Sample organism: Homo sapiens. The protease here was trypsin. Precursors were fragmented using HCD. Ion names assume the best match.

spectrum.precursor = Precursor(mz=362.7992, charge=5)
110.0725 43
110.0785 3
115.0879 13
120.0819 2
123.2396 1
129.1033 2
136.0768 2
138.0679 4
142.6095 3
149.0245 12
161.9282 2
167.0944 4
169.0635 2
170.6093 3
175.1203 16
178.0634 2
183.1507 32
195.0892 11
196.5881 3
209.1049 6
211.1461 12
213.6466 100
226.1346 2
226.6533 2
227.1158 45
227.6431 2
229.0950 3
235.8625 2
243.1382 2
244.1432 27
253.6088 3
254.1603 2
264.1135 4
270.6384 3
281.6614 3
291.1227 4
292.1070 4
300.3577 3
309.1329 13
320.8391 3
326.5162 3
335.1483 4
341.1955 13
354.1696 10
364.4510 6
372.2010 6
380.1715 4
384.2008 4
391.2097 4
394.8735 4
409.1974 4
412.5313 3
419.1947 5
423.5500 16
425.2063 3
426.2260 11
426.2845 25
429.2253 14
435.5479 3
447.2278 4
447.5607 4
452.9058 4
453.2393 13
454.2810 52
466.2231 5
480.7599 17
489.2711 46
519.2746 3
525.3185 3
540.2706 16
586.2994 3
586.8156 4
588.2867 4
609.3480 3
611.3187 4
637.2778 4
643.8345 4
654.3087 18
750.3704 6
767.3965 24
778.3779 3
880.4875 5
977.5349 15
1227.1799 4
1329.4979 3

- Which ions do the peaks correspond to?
  y1 = 175.12; y3 = 426.23; y4 = 540.27; y4^2 = 270.64; y5 = 654.31; y6 = 767.40; y6^2 = 384.20; y7 = 880.49; y8 = 977.53; y8^2 = 489.27; y8^3 = 326.52; y9^3 = 372.20; y10^3 = 391.21; y11^3 = 429.23; y12^3 = 452.91; b2 = 244.14; b3 = 341.20; b4 = 454.28; b4^2 = 227.64; b5 = 525.32; y3-17 = 409.20; y5-17 = 637.28; y6-17 = 750.37; y8-17^2 = 480.76; b2-18 = 226.13; b2-17 = 227.12; b5-18^2 = 254.16; a4 = 426.28; int GH-28 = 167.09; int PL-28 = 183.15; int GH = 195.09; int PL = 211.15; int NN = 229.10; int NGH = 309.13; int ANGH = 380.17; immonium H = 110.07

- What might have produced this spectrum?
  SRPLANGHPILNNNHR [0.99]

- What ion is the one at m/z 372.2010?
  Peak m/z 372.2010 -> y9^3: the last 9 residues (HPILNNNHR), charge 3+.

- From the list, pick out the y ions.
  y1, y3, y4, y5, y6, y7, y8, y9, y10, y11 and y12.

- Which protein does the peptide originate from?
  Ceramide synthase 2 (CERS2, Q96G23), residues 362 to 377.